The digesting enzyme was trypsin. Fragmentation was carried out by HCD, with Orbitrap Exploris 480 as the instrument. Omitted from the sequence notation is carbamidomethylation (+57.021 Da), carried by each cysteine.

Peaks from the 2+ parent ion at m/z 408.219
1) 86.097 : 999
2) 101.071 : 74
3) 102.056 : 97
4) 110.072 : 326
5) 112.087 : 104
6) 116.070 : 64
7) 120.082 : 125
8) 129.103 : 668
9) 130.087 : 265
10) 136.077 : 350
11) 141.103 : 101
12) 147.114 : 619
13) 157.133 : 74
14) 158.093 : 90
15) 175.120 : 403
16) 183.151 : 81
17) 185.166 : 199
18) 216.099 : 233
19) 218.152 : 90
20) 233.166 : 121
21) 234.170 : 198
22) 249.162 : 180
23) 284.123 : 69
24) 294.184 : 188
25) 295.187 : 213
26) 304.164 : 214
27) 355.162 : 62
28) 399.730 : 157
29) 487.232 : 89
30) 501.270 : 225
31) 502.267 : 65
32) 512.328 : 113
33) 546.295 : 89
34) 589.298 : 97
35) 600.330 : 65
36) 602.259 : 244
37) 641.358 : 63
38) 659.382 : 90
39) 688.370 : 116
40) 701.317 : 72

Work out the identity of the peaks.
y1 (147.114) | y2 (218.152) | y5 (501.270) | b2 (216.099) | y1-H2O (129.103) | y1-NH3 (130.087)

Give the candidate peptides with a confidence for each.
TNVPADAK (secure)

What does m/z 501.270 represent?
The signal at m/z 501.270 corresponds to y5, namely the last 5 residues (PADAK), charge 1+.

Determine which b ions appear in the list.
b2.

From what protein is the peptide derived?
Lipase (A0A8R2R965), residues 66 to 73.